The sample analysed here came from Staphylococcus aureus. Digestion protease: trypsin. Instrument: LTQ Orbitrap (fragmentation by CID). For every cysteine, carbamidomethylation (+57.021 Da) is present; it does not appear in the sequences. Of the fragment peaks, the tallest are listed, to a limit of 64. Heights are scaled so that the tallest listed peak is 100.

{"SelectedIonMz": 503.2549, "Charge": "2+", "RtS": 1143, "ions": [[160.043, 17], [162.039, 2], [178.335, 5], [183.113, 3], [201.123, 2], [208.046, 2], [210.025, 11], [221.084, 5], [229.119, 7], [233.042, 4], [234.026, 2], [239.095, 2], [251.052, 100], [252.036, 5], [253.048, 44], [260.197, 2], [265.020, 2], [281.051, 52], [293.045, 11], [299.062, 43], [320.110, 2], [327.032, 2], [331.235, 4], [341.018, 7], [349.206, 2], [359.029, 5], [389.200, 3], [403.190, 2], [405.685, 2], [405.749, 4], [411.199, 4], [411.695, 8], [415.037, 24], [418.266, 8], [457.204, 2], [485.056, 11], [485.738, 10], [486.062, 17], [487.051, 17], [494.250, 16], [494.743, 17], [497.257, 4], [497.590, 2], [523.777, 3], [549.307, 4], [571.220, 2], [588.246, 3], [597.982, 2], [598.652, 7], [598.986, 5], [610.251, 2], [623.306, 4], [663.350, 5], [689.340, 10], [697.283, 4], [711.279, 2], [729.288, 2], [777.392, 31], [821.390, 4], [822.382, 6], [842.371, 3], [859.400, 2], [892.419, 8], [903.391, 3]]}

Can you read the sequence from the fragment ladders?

At charge 2+, a precursor m/z of 503.2549 gives a neutral mass of 1004.495 Da.

y series, C-terminal residue first, counted from water plus a proton (19.018):
y2 260.197: +241.179 = a mass that would fit K + L/I
y3 331.235: +71.038 = A
y4 418.266: +87.031 = S
y5 549.307: +131.041 = M
y6 663.350: +114.043 = N
y7 777.392: +114.042 = N
y8 892.419: +115.027 = D
Subtracting the last y ion from MH+: 113.08 = L/I

b-ion ladder, read starting at the N-terminus, from a single proton (1.007):
b2 229.119: +228.112 = a mass that would fit D + L/I, or E + V, or M + P
b4 457.204: +228.085 = a mass that would fit M + P, or N + N
b5 588.246: +131.042 = M
b? 859.400: +271.154 = a gap, left open
Subtracting water and the last b ion from MH+: 128.09 = K

Joining the ladders at b 859.400 and y 260.197: 113.09 = L/I

LDNNMSALK, calculated mass 1004.496 Da, is the peptide that was matched. Note that the steps do not separate L from I.

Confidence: 99%
Fragment matches:
a2: 201.123
b2: 229.119
y2: 260.197
y3: 331.235
y7++: 389.200
y4: 418.266
b4: 457.204
precursor-H2O++: 494.250
precursor-NH3++: 494.743
y5: 549.307
b5-NH3: 571.220
b5: 588.246
y6: 663.350
b7-NH3: 729.288
y7: 777.392
b8-NH3: 842.371
b8: 859.400
y8: 892.419